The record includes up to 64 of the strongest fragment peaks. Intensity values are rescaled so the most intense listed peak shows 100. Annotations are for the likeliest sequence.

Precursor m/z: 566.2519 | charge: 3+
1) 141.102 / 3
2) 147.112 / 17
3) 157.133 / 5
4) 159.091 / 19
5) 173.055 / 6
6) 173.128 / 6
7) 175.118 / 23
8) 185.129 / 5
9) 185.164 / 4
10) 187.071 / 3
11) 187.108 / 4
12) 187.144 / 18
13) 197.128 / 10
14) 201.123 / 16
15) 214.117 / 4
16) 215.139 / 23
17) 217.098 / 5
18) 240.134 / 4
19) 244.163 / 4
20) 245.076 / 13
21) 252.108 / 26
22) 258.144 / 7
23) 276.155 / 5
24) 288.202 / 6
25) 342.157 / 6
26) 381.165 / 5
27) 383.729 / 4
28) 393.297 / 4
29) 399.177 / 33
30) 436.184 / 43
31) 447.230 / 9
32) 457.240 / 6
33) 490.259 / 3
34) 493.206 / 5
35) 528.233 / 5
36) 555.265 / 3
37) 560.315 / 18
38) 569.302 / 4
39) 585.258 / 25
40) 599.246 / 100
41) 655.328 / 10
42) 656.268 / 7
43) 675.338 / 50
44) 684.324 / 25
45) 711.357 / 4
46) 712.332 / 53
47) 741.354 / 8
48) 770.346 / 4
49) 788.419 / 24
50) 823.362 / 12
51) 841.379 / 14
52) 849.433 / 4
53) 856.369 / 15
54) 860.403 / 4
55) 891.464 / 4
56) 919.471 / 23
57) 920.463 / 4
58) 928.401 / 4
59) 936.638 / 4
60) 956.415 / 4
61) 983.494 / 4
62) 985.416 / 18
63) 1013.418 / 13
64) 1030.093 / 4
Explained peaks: 147.112 y_1 +K | 276.155 y_2 +E | 436.184 y_3 +C[Carbamidomethyl] | 599.246 y_4 +Y | 712.332 y_5 +L | 841.379 y_6 +E | 956.415 y_7 +D | 1013.418 y_8 +G | 528.233 y_12(3+) | 252.108 b_2 +[Carbamidomethyl]-GH | 399.177 b_3 +F | 585.258 b_4 +W | 684.324 b_5 +V | 741.354 b_6 +G | 856.369 b_7 +D | 985.416 b_8 +E | 493.206 b_8(2+) | 258.144 y_2-H2O | 823.362 y_6-H2O | 381.165 b_3-H2O | 173.055 internal GD | 245.076 internal DE | 159.091 imm W
Interpretation: [Carbamidomethyl]-GHFWVGDELYC[Carbamidomethyl]EK - tentative; or GH[Carbamidomethyl]FWVGDELYC[Carbamidomethyl]EK - speculative

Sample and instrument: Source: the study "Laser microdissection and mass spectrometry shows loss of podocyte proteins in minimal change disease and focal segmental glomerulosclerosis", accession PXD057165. Species sampled: Homo sapiens. Sample conditions: material: kidney glomeruli (laser-microdissected, FFPE biopsy); clinical group: control (time zero kidney transplant). The proteins underwent trypsin digestion. Instrument = Q Exactive.